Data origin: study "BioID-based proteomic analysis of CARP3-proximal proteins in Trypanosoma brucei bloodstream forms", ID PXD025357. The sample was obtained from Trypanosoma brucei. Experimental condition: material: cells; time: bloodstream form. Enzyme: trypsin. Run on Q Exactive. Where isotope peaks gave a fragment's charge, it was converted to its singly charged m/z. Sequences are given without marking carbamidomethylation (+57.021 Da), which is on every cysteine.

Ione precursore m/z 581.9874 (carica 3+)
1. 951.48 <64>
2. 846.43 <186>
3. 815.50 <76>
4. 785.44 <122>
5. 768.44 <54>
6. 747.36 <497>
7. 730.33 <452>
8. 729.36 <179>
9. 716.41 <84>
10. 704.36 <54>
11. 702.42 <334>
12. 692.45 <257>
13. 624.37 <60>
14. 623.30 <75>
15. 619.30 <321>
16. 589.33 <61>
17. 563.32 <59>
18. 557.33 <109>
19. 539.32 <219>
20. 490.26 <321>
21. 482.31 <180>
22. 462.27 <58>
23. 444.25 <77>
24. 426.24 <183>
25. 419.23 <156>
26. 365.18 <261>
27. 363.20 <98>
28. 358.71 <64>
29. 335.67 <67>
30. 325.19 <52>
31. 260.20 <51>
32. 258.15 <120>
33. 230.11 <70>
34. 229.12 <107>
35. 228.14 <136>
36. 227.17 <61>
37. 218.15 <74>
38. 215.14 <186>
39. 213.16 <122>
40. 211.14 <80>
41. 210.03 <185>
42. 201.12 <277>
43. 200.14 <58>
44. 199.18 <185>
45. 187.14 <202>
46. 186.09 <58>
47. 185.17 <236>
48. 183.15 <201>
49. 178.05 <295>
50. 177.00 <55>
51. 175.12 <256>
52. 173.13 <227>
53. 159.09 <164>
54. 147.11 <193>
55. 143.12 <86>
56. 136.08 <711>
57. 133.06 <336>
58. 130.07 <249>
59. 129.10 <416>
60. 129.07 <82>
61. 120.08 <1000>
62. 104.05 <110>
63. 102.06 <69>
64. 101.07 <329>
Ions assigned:
147.11  y(1)
218.15  y(2)
419.23  y(4)
490.26  y(5)
619.30  y(6)
747.36  y(7)
846.43  y(8)
215.14  b(2)
444.25  b(4)
557.33  b(5)
785.44  b(7)
129.10  y(1)-H2O
200.14  y(2)-H2O
201.12  y(2)-NH3
729.36  y(7)-H2O
730.33  y(7)-NH3
365.18  y(7)-H2O²⁺
325.19  b(3)-H2O
426.24  b(4)-H2O
539.32  b(5)-H2O
187.14  a(2)
101.07  Q immonium
102.06  E immonium
Match: LTQTILDIVQEASNAK (very strong)
PTMs: none
Molecular formula: C75H130N20O27
Monoisotopic mass: 1742.9414 Da
Explained intensity: 42%
Backbone bonds with an ion: 11 of 15
Taxon: Trypanosoma brucei
Neutral mass: 1742.940 Da